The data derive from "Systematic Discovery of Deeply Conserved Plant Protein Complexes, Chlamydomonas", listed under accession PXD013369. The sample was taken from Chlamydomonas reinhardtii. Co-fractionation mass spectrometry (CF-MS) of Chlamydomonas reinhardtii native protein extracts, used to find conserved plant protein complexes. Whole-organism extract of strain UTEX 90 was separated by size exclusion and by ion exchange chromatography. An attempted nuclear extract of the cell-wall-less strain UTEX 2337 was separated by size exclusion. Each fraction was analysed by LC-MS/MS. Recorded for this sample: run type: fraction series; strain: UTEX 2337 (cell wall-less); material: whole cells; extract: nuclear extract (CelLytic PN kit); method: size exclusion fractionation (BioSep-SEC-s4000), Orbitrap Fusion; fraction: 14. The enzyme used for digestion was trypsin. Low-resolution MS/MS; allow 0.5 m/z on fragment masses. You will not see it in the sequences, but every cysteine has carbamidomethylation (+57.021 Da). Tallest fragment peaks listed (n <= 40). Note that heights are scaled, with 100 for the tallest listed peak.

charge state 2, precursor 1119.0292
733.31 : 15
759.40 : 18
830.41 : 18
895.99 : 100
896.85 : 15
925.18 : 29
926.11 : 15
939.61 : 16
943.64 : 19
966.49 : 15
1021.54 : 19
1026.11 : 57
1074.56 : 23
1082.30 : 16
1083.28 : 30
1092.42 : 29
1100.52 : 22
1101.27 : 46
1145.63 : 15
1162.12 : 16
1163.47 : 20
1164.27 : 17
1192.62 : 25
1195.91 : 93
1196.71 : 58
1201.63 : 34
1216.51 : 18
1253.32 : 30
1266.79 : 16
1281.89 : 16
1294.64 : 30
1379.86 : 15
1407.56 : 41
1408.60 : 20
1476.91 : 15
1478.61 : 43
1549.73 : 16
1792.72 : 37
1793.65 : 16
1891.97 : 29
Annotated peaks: 759.40 [y7+], 830.41 [y8+], 943.64 [y9+], 1074.56 [y10+], 1145.63 [y11+], 1216.51 [y12+], 1379.86 [y13+], 1476.91 [y14+], 1026.11 [y19++], 1083.28 [y20++], 1021.54 [b9+], 1092.42 [b10+], 1163.47 [b11+], 1294.64 [b12+], 1407.56 [b13+], 1478.61 [b14+], 1549.73 [b15+], 1792.72 [b17+], 1891.97 [b18+], 733.31 [a7+], 1164.27 [b11+ isotope], 1408.60 [b13+ isotope], 1793.65 [b17+ isotope]
Proposed peptide: ADRDESSPYAAMLAAQDVAQK [0.99]
Chemical formula: C93H149N27O35S
Error: +0.4 ppm
Intensity explained: 50%
Bonds covered: 13 of 20
From protein: Small ribosomal subunit protein uS11 (RPS14, P46295)
Protein positions: 66-86
Organism: Chlamydomonas reinhardtii
Precursor neutral mass: 2236.044 Da